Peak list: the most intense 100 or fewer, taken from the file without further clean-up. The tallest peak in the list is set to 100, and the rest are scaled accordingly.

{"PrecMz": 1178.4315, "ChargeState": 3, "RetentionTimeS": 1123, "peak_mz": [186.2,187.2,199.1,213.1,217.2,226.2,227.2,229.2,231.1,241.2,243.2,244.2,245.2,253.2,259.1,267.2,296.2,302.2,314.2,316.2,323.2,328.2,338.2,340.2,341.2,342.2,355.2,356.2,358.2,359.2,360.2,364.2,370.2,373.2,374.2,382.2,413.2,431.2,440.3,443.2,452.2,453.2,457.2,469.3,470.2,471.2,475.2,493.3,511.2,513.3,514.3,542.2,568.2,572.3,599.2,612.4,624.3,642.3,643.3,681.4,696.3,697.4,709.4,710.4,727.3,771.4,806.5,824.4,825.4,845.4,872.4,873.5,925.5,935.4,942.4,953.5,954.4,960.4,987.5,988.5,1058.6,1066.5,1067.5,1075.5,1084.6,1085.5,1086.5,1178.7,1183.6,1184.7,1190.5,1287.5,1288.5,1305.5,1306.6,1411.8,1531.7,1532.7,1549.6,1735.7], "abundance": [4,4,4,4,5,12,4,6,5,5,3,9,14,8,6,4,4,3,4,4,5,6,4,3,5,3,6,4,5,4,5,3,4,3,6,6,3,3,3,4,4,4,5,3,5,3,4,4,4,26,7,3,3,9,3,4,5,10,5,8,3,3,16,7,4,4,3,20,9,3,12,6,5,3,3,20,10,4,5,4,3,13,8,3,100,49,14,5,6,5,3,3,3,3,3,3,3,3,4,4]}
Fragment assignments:
  226.2 b2-H2O+
  243.2 y2-H2O+
  244.2 b2+
  355.2 b3-H2O+
  358.2 y3-H2O+
  373.2 b3+
  470.2 b4-H2O+
  513.3 y4+
  514.3 y4+ isotope
  624.3 y5-H2O+
  642.3 y5+
  643.3 y5+ isotope
  771.4 y6+
  845.4 b7+
  872.4 y7+
  873.5 y7+ isotope
  942.4 b8-H2O+
  960.4 b8+
  987.5 y8+
  988.5 y8+ isotope
  1066.5 y9-H2O+
  1067.5 y9-H2O+ isotope
  1075.5 b9+
  1084.6 y9+
  1085.5 y9+ isotope
  1183.6 y10+
  1184.7 y10+ isotope
  1190.5 b10+
  1288.5 b11-NH3+
  1305.5 b11+
  1306.6 b11+ isotope
  1411.8 y12+
  1549.6 b13+
  1735.7 b15+
Putative IDs:
* ENEDNKDDDDDEDADEEENNVPDTEEHDEL, 99%
Matched intensity: 49%
Backbone bonds with an ion: 17 of 29
Protein match: Calreticulin (409165, A0A7M7GLV6)
Precursor neutral mass: 3532.273 Da

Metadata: In terms of species, the sample is from Apis mellifera. The study maps the cell surface proteome (surfaceome) of honey bee hemocytes to catalogue proteins that mediate immune cell interactions. Hemocytes were shaved with trypsin to release surface peptides, which were analysed by shotgun proteomics alongside transcriptomics. The digestion used trypsin. Instrument: Orbitrap Exploris 240; fragmentation: HCD. Fragment tolerance: 0.5 m/z.